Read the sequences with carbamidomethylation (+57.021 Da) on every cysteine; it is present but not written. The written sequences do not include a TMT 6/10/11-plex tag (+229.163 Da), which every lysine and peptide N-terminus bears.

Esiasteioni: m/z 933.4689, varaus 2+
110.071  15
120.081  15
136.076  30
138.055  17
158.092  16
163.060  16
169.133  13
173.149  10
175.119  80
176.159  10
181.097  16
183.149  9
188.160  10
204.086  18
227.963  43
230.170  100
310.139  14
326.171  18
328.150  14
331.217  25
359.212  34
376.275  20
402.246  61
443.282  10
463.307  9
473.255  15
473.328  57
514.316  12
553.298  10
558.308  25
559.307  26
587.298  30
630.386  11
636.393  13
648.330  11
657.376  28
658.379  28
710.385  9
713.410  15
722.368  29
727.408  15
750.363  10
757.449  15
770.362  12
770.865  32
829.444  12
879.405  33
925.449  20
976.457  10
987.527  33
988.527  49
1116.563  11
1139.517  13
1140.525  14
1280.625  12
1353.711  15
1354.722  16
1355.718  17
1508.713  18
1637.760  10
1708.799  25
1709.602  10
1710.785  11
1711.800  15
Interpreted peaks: 136.08: immonium Y, 158.09: y1-NH3, 175.12: y1, 230.17: intact tag, 326.17: PLD internal, 331.22: a1, 359.21: b1, 402.25: y3, 473.26: b2, 553.30: PLDQV internal, 559.31: a3, 587.30: b3, 710.39: y6-NH3, 722.37: a4, 727.41: y6, 750.36: b4, 879.41: b5, 976.46: b6, 987.53: y8, 1116.56: y9, 1139.52: b7, 1140.53: b7 13C
Best match: ENNYEPYPLDQVR
Probability: 0.99
Alternatives: none close
PTMs: only the fixed ones
Calculated monoisotopic mass: 1864.9158 Da
Precursor mass error: +4.0 ppm
Share of listed intensity explained: 46%
Bonds covered: 9 of 12
Order taken from the database: P8-D10, Q11-V12

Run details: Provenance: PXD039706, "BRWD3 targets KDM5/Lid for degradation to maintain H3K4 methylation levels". Biological source: Drosophila melanogaster. Conditions of this sample: material: embryos; time: 18-24 h after egg laying; extract: anti-HA immunoprecipitation; mixed conditions: BRWD3-HA IP and Oregon-R control IP, 3 replicates each. Proteolysis was carried out with trypsin. Tandem mass spectra were obtained on Orbitrap Fusion by means of HCD fragmentation.